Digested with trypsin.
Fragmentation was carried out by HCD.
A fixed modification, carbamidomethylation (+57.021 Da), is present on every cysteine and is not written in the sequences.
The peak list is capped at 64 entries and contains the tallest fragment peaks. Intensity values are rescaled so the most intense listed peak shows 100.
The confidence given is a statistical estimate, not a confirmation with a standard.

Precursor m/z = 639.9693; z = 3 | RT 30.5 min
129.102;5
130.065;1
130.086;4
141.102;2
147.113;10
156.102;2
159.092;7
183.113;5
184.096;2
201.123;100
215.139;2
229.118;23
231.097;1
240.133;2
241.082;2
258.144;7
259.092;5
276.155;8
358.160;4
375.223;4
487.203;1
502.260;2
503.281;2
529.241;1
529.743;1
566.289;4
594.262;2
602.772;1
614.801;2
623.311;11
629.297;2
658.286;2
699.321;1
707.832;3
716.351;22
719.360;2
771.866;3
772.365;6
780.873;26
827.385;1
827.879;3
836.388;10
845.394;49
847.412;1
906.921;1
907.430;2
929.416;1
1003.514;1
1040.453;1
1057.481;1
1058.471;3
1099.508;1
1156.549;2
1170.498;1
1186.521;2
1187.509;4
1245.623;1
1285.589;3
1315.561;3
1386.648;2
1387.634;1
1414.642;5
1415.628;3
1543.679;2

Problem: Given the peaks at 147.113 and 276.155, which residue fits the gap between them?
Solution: Measured gap 129.042 versus residue mass 129.043: a match to glutamate (E).

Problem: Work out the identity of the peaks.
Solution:
mz,ion
147.113,y1
276.155,y2
375.223,y3
503.281,y4
719.360,y6
847.412,y7
1003.514,y8
502.260,y8^2
566.289,y9^2
1245.623,y10
623.311,y10^2
716.351,y11^2
780.873,y12^2
845.394,y13^2
229.118,b2
358.160,b3
487.203,b4
1415.628,b11
1543.679,b12
129.102,y1-H2O
130.086,y1-NH3
258.144,y2-H2O
614.801,y10-NH3^2
707.832,y11-NH3^2
771.866,y12-H2O^2
772.365,y12-NH3^2
836.388,y13-H2O^2
201.123,a2
231.097,internal EE-CO
241.082,internal EE-H2O
259.092,internal EE
159.092,imm W

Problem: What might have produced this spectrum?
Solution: DLEEWNQRQSEQVEK
Conf.: 99%

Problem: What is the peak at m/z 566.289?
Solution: m/z 566.289 represents y9^2, namely the last 9 residues (QRQSEQVEK), charge 2+.